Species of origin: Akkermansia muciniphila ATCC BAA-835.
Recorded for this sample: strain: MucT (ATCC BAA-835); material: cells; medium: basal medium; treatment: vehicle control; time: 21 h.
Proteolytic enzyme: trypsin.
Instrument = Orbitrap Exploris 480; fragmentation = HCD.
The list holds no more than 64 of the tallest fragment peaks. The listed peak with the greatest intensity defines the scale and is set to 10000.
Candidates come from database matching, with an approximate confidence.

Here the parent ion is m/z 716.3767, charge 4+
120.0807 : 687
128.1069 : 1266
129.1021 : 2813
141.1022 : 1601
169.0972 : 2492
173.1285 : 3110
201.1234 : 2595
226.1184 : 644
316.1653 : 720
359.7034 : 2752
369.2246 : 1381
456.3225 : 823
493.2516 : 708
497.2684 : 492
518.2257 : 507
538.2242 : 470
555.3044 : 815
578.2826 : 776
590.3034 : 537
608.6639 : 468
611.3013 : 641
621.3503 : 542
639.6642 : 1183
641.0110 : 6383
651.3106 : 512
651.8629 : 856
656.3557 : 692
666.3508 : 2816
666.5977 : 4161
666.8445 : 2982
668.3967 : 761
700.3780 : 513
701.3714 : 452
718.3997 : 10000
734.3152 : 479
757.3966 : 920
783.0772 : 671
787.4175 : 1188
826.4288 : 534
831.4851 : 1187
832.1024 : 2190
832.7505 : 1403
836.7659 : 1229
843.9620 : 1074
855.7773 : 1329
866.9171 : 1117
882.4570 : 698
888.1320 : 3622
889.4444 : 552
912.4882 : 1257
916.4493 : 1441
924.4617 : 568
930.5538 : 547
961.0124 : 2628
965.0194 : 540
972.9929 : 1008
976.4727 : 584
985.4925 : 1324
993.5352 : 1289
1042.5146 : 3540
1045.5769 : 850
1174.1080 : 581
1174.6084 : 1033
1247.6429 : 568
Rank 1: VTPAFSDCINKLGVDEKDVIPFGRNK, high
Chemical formula: C127H204N34O39S
Mass error: +1.1 ppm
Explained intensity: 53%
Bond coverage: 12 of 25
Protein match: Formate--tetrahydrofolate ligase (fhs, B2UN63)
Species: Akkermansia muciniphila
Fragment matches:
120.0807 : 687 (imm(F))
128.1069 : 1266 (none)
129.1021 : 2813 (y1-H2O)
141.1022 : 1601 (none)
169.0972 : 2492 (none)
173.1285 : 3110 (a2)
201.1234 : 2595 (b2)
226.1184 : 644 (none)
316.1653 : 720 (int PAF)
359.7034 : 2752 (y6^2)
369.2246 : 1381 (none)
456.3225 : 823 (none)
493.2516 : 708 (none)
497.2684 : 492 (none)
518.2257 : 507 (int PAFSD)
538.2242 : 470 (none)
555.3044 : 815 (none)
578.2826 : 776 (none)
590.3034 : 537 (none)
608.6639 : 468 (none)
611.3013 : 641 (none)
621.3503 : 542 (y5)
639.6642 : 1183 (none)
641.0110 : 6383 (none)
651.3106 : 512 (none)
651.8629 : 856 (y11^2)
656.3557 : 692 (none)
666.3508 : 2816 (y24^4)
666.5977 : 4161 (y24^4 13C)
666.8445 : 2982 (y24^4 13C2)
668.3967 : 761 (none)
700.3780 : 513 (none)
701.3714 : 452 (y6-NH3)
718.3997 : 10000 (y6)
734.3152 : 479 (none)
757.3966 : 920 (none)
783.0772 : 671 (y21^3)
787.4175 : 1188 (y14^2)
826.4288 : 534 (none)
831.4851 : 1187 (y7)
832.1024 : 2190 (y22^3)
832.7505 : 1403 (none)
836.7659 : 1229 (none)
843.9620 : 1074 (y15^2)
855.7773 : 1329 (y23^3)
866.9171 : 1117 (none)
882.4570 : 698 (none)
888.1320 : 3622 (y24^3)
889.4444 : 552 (none)
912.4882 : 1257 (none)
916.4493 : 1441 (none)
924.4617 : 568 (none)
930.5538 : 547 (y8)
961.0124 : 2628 (none)
965.0194 : 540 (none)
972.9929 : 1008 (none)
976.4727 : 584 (none)
985.4925 : 1324 (none)
993.5352 : 1289 (none)
1042.5146 : 3540 (none)
1045.5769 : 850 (y9)
1174.1080 : 581 (y21^2)
1174.6084 : 1033 (y21^2 13C)
1247.6429 : 568 (y22^2)
Likely interfering peptide: KITIPDPNNIGPMTTWPPR/3 at m/z 716.72, with y3 369.2246, y4 555.3044, y5 656.3557, b6 668.3967, y6 757.3966, y8 985.4925, b9 993.5352, y9 1042.5146